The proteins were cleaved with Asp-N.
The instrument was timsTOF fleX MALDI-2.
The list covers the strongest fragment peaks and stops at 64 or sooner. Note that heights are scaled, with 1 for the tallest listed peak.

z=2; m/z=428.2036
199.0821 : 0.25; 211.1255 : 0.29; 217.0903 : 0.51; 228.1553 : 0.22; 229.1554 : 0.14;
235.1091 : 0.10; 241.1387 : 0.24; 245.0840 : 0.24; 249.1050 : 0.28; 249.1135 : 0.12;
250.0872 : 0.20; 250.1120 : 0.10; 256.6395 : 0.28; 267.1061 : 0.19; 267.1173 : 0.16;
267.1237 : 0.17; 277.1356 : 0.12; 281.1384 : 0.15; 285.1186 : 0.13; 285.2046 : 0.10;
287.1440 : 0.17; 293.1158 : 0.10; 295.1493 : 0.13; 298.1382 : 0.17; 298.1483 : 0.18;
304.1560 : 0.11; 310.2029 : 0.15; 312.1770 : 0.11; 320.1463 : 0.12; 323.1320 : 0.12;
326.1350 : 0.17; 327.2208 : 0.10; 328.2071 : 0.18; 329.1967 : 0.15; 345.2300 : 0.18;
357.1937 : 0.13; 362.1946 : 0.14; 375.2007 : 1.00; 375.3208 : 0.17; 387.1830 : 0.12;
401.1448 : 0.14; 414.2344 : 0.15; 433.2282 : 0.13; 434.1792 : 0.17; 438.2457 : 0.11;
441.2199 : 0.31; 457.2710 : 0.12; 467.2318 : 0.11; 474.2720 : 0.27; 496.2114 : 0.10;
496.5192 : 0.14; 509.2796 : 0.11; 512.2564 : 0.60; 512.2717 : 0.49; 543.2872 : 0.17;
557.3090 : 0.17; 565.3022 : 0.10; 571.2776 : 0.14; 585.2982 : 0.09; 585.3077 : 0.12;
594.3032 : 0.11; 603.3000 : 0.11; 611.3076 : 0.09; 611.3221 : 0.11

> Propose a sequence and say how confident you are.
DEVAREH [98%]

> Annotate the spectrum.
y2 +EH: 285.1186
y3 +R: 441.2199
y4 +A: 512.2564
y5 +V: 611.3221
b5: 571.2776
y2-H2O: 267.1061
y5-NH3: 594.3032
b3-H2O: 326.1350
b5-H2O++: 277.1356
a5: 543.2872

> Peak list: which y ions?
y2, y3, y4 and y5.

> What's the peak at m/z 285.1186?
That peak, m/z 285.1186, is y2: the last 2 residues (EH), charge 1+.

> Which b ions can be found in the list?
b5.